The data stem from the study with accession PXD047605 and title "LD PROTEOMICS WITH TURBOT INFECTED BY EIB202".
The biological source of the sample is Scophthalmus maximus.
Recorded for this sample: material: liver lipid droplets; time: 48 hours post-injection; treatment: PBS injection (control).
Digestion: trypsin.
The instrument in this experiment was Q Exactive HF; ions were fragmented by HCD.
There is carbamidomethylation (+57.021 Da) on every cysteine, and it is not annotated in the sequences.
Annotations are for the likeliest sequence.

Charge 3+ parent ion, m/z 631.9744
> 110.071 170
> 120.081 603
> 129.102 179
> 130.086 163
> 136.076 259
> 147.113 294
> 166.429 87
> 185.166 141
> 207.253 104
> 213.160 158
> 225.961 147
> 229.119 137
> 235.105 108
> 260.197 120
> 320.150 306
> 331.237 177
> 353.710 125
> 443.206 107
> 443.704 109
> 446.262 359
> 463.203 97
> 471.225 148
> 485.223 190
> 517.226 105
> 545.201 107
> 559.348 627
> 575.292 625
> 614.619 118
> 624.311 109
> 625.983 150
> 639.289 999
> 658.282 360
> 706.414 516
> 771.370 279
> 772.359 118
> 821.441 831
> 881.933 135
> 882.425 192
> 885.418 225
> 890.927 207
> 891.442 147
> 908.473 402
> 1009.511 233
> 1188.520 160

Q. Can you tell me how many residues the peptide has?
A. 16 residues in total.

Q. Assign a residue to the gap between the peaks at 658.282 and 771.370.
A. Here the gap is 113.088, a match for leucine or isoleucine (L/I) with its residue mass of 113.084.

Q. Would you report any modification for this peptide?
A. Yes, the peptide has deamidation on N2.

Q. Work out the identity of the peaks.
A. y1 147.11, y2 260.20, y3 331.24, y4 446.26, y5 559.35, y6 706.41, y6^2+ 353.71, y7 821.44, y8 908.47, y9 1009.51, y15^2+ 890.93, b2 229.12, b5 658.28, b6 771.37, b7 885.42, b7^2+ 443.21, b10 1188.52, y1-H2O 129.10, y1-NH3 130.09, y8-NH3 891.44, b8-NH3^2+ 485.22, precursor-H2O^3+ 625.98, internal N(deam)EHY 545.20, immonium H 110.07, immonium F 120.08, immonium Y 136.08, b7^2+ 13C 443.70

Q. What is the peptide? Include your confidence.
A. {"LN(deam)EHYINTSDFLDAIK": "90%"}

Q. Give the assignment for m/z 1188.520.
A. m/z 1188.520 is b10: the first 10 residues (LNEHYINTSD), charge 1+.